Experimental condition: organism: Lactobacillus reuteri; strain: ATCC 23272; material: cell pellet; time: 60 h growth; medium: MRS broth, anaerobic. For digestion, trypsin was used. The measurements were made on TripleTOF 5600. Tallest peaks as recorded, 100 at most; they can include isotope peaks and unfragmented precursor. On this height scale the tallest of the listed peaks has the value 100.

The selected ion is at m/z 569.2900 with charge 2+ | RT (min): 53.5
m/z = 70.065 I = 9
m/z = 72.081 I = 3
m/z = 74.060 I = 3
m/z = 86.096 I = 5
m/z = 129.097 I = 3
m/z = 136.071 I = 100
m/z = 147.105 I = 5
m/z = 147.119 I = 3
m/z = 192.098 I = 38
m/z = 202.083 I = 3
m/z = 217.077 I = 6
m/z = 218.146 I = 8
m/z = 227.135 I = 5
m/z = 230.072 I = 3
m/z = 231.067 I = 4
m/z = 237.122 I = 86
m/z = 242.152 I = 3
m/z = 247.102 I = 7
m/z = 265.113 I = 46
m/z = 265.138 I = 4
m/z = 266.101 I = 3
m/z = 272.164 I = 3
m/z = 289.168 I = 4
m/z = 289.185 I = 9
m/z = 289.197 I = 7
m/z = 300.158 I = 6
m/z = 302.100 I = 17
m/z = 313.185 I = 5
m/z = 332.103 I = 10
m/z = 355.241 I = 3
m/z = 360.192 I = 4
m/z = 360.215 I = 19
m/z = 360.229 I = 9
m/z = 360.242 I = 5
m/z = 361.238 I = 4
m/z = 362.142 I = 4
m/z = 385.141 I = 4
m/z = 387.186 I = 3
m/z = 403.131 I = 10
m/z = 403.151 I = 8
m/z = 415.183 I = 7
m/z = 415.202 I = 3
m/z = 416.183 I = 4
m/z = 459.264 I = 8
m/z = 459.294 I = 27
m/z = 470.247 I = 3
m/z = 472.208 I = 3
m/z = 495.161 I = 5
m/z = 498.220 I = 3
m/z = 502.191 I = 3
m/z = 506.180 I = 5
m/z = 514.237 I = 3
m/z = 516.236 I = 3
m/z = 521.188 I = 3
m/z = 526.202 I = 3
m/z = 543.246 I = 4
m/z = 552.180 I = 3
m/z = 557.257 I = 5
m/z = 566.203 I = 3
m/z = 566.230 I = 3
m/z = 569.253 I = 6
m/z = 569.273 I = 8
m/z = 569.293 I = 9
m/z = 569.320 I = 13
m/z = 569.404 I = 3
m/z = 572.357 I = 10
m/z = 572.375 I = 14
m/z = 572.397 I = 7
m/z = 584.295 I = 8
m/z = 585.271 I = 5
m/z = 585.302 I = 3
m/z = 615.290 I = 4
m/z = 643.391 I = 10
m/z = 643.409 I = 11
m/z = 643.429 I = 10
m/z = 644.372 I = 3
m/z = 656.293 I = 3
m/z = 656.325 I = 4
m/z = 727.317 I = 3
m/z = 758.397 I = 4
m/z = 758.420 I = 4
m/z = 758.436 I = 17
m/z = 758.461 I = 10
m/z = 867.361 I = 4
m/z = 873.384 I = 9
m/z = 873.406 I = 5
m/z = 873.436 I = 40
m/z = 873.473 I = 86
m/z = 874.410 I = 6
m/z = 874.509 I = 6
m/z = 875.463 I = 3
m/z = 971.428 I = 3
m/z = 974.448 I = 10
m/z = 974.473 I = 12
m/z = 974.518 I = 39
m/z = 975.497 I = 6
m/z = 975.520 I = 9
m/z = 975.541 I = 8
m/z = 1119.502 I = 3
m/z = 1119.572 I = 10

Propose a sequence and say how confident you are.
* YTDDAIVAAAK (confidence 99%)

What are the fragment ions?
136.071 (a1) | 873.473 (y9) | 237.122 (a2) | 265.113 (b2) | 974.518 (y10) | 459.294 (y5) | 302.100 (int(DDA)) | 758.436 (y8) | 572.375 (y6) | 643.409 (y7) | 332.103 (int(TDD)) | 975.520 (y10+i) | 569.293 (prec^2) | 360.229 (y4) | 289.185 (y3) | 218.146 (y2) | 415.183 (int(DDAI)) | 247.102 (b2-H2O) | 217.077 (int(TD)) | 300.158 (int(DAI)) | 86.096 (imm(L/I)) | 495.161 (b4) | 313.185 (int(VAAA)) | 361.238 (y4+i) | 362.142 (b3-H2O) | 72.081 (imm(V)) | 74.060 (imm(T)) | 272.164 (y3-NH3) | 566.203 (b5) | 242.152 (int(VAA))

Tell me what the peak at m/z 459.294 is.
Assignment for m/z 459.294: y5, i.e. the last 5 residues (VAAAK), charge 1+.

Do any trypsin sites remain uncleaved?
Zero missed sites.

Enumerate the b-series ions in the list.
b2, b4 and b5.